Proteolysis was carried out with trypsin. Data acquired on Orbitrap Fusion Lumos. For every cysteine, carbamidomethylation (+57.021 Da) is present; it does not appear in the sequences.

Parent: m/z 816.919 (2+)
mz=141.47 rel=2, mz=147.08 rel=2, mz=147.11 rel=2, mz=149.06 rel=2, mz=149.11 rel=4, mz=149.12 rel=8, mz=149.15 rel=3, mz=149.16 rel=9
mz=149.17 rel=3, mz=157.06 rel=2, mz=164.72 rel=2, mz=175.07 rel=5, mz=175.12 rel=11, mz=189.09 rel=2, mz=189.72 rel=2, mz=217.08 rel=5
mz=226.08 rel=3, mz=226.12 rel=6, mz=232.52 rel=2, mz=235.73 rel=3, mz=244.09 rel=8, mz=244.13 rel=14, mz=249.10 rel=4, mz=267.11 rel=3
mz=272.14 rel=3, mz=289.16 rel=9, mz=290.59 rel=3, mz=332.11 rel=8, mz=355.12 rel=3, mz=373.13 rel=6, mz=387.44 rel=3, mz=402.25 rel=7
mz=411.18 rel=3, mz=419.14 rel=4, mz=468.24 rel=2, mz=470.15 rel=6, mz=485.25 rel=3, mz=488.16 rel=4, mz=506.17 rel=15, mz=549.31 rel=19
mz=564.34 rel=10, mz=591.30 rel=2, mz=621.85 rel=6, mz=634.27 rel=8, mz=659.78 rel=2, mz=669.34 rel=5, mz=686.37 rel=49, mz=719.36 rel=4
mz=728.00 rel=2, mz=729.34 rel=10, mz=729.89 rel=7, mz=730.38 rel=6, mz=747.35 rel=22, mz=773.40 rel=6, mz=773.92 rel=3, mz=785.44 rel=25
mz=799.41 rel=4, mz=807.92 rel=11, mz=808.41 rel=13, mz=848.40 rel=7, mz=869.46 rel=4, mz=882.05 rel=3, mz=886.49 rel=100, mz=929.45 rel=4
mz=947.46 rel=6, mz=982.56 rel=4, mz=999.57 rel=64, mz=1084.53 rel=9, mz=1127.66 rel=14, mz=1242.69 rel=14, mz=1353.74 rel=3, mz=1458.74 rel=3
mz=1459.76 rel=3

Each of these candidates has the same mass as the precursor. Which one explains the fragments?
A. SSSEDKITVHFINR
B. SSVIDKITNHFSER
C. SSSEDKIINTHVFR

Choose A, SSSEDKITVHFINR. Matching the b and y ions to the spectrum gives 21 for A, 5 for B and 15 for C.

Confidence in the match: 99%
Peak identities: y1 (175.12) | y2 (289.16) | y3 (402.25) | y4 (549.31) | y5 (686.37) | y6 (785.44) | y7 (886.49) | y8 (999.57) | y9 (1127.66) | y9^2+ (564.34) | y10 (1242.69) | y10^2+ (621.85) | y12^2+ (729.89) | y13^2+ (773.40) | b2 (175.07) | b5 (506.17) | b6 (634.27) | b7 (747.35) | b8 (848.40) | b9 (947.46) | b10 (1084.53) | y2-17 (272.14) | y5-17 (669.34) | y7-17 (869.46) | y11-18 (1353.74) | b2-18 (157.06) | b3-18 (244.09) | b4-18 (373.13) | b5-18 (488.16) | b7-18 (729.34) | b9-18 (929.45) | a2 (147.08) | a7 (719.36) | precursor-18^2+ (807.92) | precursor-17^2+ (808.41) | int(SE-28) (189.09) | int(SE) (217.08) | int(DK) (244.13) | int(SED) (332.11) | int(SSED) (419.14) | int(TVHF) (485.25)